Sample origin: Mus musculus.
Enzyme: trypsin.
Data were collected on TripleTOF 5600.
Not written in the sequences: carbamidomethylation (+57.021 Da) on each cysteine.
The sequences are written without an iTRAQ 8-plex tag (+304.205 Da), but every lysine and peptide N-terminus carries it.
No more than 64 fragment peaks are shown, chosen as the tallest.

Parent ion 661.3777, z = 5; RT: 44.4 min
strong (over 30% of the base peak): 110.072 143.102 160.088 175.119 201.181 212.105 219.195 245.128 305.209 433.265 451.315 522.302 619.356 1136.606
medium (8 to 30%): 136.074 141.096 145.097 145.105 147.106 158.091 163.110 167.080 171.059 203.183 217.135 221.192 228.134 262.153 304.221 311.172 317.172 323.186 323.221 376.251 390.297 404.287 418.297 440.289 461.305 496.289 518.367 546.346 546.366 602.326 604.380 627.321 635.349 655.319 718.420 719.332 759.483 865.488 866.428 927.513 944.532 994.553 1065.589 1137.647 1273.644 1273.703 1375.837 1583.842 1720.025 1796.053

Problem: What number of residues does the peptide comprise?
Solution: The peptide has 24 residues.

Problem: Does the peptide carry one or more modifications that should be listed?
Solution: None to report.

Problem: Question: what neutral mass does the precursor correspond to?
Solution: 3301.852 Da, found by subtracting 1.00728 from the m/z and multiplying the difference by 5.

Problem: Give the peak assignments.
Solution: 175.119 [y1], 522.302 [y4], 619.356 [y5], 718.420 [y6], 865.488 [y7], 994.553 [y8], 1065.589 [y9], 1136.606 [y10], 1273.644 [y11], 1583.842 [y14], 433.265 [b1], 546.346 [b2], 944.532 [b6], 1720.025 [b10], 158.091 [y1-17], 602.326 [y5-17], 927.513 [b6-17], 518.367 [a2], 311.172 [internal-VPN], 110.072 [immonium H], 305.209 [intact tag]

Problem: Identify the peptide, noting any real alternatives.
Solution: {"QLNVNAKPFVPNVHAAEFVPSFLR": "99%"}

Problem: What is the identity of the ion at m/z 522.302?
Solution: The ion y4 accounts for m/z 522.302: the last 4 residues (SFLR), charge 1+.

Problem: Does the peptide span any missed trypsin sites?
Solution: No missed sites.